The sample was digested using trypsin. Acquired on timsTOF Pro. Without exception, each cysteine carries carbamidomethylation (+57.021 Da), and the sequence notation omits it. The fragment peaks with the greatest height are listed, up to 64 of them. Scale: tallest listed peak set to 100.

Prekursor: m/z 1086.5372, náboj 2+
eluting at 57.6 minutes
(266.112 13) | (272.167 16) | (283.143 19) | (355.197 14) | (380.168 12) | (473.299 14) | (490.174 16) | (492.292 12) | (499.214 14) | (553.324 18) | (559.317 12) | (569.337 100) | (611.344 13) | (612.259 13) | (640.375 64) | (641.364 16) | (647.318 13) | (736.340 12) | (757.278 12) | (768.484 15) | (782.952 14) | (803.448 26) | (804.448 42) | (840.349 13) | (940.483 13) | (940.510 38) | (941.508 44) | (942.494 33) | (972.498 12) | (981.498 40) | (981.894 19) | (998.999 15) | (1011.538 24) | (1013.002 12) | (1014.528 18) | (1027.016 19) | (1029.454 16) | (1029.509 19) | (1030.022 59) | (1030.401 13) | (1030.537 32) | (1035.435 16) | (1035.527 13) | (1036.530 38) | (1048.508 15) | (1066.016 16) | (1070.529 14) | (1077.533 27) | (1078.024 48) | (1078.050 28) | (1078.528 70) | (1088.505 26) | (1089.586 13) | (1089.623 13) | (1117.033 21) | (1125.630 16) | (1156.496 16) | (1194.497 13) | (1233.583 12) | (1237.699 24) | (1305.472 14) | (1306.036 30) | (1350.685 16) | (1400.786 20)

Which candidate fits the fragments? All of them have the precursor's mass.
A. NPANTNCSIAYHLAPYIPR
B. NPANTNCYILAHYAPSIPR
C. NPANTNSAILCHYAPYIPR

B = NPANTNCYILAHYAPSIPR.

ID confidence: 99%
Annotated peaks: b3-NH3 at 266.11, y2 at 272.17, b3 at 283.14, int NTNC at 490.17, y5 at 569.34, y6 at 640.38, y7 at 803.45, y8 at 940.51, y8 isotope at 941.51, y9 at 1011.54, y18²⁺ at 1029.51, p-H2O²⁺ at 1077.53, p-NH3²⁺ at 1078.02, p-NH3²⁺ isotope at 1078.53, y11 at 1237.70, y12 at 1400.79